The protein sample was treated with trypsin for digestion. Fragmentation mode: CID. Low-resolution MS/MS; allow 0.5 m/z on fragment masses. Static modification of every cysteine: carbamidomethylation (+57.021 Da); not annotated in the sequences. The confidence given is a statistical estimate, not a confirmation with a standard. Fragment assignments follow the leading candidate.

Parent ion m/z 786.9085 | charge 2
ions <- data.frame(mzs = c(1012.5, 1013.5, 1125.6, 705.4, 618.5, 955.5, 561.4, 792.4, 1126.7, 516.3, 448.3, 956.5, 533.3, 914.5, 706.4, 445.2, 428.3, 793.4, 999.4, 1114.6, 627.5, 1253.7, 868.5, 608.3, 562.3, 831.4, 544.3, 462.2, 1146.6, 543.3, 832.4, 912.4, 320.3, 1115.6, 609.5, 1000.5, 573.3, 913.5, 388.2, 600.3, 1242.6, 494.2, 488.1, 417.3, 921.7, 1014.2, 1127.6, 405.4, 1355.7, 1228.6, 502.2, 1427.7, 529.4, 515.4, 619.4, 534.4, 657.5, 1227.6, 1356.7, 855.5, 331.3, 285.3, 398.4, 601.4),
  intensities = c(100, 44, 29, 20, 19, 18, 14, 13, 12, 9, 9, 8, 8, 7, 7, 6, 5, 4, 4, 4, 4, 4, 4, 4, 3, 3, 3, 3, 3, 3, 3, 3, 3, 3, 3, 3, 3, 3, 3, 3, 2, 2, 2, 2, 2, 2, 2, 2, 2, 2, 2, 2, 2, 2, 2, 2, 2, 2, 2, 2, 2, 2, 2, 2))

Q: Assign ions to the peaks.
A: 320.3 = b3 | 331.3 = y3 | 448.3 = b4 | 494.2 = y4 | 533.3 = a5 | 543.3 = b5-H2O | 544.3 = b5-NH3 | 561.4 = b5 | 562.3 = b5 13C | 600.3 = b6-H2O | 608.3 = y5 | 618.5 = b6 or y11-H2O++ | 627.5 = y11++ | 705.4 = y6 | 706.4 = y6 13C | 792.4 = y7 | 793.4 = y7 13C | 868.5 = b8 | 955.5 = y8 | 956.5 = y8 13C | 1012.5 = y9 | 1013.5 = y9 13C | 1125.6 = y10 | 1126.7 = y10 13C | 1242.6 = b11 | 1253.7 = y11 | 1355.7 = b12 | 1356.7 = b12 13C

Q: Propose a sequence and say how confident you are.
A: YGVQIGYSPNYLAK - 0.99

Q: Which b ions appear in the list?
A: b3, b4, b5, b8, b11 and b12.

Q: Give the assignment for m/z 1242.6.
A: m/z: 1242.6 | Ion: b11 | Description: the first 11 residues (YGVQIGYSPNY), charge 1+